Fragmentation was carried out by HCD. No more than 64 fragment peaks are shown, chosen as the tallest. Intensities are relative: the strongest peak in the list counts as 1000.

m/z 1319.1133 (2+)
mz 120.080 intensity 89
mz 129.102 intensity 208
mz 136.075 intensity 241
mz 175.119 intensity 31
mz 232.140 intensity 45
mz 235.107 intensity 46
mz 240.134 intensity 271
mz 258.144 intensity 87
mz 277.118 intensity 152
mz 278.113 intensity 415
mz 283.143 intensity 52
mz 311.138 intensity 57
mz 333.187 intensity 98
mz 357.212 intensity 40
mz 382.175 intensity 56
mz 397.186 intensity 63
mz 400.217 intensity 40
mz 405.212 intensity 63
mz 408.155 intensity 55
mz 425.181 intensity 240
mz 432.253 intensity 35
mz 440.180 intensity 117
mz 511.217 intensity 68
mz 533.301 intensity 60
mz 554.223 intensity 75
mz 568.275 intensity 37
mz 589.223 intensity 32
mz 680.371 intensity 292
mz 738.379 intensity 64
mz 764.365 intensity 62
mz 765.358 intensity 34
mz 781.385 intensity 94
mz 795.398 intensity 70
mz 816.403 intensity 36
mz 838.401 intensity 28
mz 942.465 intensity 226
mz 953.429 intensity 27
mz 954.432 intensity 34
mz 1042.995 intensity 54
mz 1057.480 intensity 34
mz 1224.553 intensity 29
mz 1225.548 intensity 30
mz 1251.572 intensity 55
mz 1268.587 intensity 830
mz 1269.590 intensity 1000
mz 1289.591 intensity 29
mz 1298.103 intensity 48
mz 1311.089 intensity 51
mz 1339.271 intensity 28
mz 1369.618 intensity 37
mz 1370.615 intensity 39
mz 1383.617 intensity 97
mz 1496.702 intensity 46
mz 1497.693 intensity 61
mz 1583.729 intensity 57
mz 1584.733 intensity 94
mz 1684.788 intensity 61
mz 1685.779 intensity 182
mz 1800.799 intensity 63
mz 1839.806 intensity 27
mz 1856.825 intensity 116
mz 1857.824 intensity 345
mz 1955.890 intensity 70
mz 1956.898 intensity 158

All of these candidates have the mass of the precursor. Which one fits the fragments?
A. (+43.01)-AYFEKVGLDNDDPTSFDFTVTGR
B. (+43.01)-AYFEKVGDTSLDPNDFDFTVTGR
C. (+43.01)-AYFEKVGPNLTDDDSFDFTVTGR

The answer is B. b and y ions matched to peaks: 15 for A, 22 for B and 15 for C.

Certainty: 99%
Identified fragments: 120.080: imm F, 136.075: imm Y, 175.119: y1, 232.140: y2, 240.134: int. EK-18, 258.144: int. EK, 277.118: int. FE, 278.113: b2, 283.143: int. YF-28, 311.138: int. YF, 333.187: y3, 357.212: int. EKV, 397.186: a3, 400.217: int. KVGD, 405.212: int. FEK, 425.181: b3, 432.253: y4, 440.180: int. YFE, 511.217: int. FDFT, 533.301: y5, 554.223: b4, 568.275: int. YFEK, 589.223: int. PNDFD, 680.371: y6, 764.365: b6-17, 781.385: b6, 795.398: y7, 838.401: b7, 942.465: y8, 953.429: b8, 1268.587: y11, 1269.590: y11 iso1, 1369.618: b12, 1370.615: b12 iso1, 1383.617: y12, 1496.702: y13, 1583.729: y14, 1584.733: y14 iso1, 1684.788: y15, 1839.806: y17-17, 1856.825: y17, 1955.890: y18, 1956.898: y18 iso1